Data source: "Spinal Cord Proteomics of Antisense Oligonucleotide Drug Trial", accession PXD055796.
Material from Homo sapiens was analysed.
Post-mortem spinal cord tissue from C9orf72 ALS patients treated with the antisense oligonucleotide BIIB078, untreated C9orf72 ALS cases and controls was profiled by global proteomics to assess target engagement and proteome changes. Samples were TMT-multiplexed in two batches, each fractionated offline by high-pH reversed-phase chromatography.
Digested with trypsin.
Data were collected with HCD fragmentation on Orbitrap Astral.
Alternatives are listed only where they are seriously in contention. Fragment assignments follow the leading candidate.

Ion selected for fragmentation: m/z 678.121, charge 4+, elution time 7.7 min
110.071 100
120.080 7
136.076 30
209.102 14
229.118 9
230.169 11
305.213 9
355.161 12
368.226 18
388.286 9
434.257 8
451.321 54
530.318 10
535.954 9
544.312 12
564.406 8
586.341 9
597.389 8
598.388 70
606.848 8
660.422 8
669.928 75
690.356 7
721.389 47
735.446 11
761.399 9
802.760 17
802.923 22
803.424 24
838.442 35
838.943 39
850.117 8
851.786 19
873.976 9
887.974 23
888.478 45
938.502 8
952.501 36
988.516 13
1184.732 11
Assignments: 451.321 = y1 +K[TMTpro]; 598.388 = y2 +F; 735.446 = y3 +H; 368.226 = y3++; 544.312 = b7++; 721.389 = b10++ +PQE; 802.923 = b11++ +Y; 838.442 = b12++ +A; 887.974 = b13++ +V; 952.501 = b14++ +E; 690.356 = y9-H2O++; 803.424 = y11-NH3++; 209.102 = internal AH; 229.118 = internal VE; 355.161 = internal PQE; 110.071 = Imm-H; 120.080 = Imm-F; 136.076 = Imm-Y; 305.213 = whole tag; 838.943 = b12++ isotope; 888.478 = b13++ isotope
First choice: [TMTpro]-AVDRPMLPQEYAVEAHFK[TMTpro] - high
PTMs: a TMTpro tag on the N-terminus and a TMTpro tag on K18
Matched intensity: 71%
Bonds covered: 9 of 17
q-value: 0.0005
Protein match: Arf-GAP with dual PH domain-containing protein 1 (ADAP1, O75689)
Residues: 354-371
Protein's organism: Homo sapiens
Precursor neutral mass: 2708.455 Da
Stretches of unproven order: A1-L7, P8-E10